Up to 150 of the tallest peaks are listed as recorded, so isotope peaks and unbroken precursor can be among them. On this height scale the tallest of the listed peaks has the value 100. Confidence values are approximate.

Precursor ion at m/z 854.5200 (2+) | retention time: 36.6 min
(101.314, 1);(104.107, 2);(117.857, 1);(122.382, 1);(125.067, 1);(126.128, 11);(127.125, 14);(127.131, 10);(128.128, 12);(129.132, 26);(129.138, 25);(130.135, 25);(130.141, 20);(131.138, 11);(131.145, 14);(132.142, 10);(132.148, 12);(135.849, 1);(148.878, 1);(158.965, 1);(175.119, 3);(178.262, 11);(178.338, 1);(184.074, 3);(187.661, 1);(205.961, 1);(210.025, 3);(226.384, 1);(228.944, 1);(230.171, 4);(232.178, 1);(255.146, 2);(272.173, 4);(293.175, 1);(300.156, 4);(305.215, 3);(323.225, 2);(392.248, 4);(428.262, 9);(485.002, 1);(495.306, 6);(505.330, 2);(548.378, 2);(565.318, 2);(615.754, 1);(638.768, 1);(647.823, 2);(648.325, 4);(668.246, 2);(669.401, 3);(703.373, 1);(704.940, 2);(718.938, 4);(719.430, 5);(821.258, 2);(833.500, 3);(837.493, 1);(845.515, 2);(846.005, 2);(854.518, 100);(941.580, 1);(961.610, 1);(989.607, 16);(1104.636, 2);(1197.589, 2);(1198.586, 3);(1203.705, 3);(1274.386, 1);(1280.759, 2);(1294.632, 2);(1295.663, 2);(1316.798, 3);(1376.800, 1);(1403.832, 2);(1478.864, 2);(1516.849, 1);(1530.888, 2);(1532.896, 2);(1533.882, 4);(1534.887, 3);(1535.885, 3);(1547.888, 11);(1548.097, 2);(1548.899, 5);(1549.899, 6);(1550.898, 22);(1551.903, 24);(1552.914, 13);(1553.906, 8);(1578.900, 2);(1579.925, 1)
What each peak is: 175.119 is y1, 272.173 is y2, 428.262 is y4, 989.607 is y6, 495.306 is y6++, 1104.636 is y7, 1203.705 is y8, 1316.798 is y9, 392.248 is b1, 505.330 is b2, 719.430 is b4, 1280.759 is b6, 669.401 is b7++, 718.938 is b8++, 255.146 is y2-NH3, 845.515 is p-H2O++, 846.005 is p-NH3++, 854.518 is p++, 305.215 is intact tag, 126.128 is reporter, 127.125 is reporter, 127.131 is reporter, 128.128 is reporter, 129.132 is reporter, 129.138 is reporter, 130.135 is reporter, 130.141 is reporter, 131.138 is reporter, 131.145 is reporter, 132.142 is reporter, 132.148 is reporter
Match: [+304.2071]-SIVDK[+304.2071]EGVPR (99%)
Theoretical neutral mass: 1707.0176 Da
Precursor mass error: +4.6 ppm
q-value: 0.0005
Protein's organism: Mus musculus
Neutral mass: 1707.025 Da
Residues whose order the peaks leave open: K5-E6

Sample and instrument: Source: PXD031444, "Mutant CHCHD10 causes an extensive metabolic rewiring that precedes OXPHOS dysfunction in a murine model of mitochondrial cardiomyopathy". The sample derives from Mus musculus. Recorded for this sample: material: heart. For digestion, trypsin was used. Fragmentation by HCD; spectra measured on Orbitrap Fusion Lumos.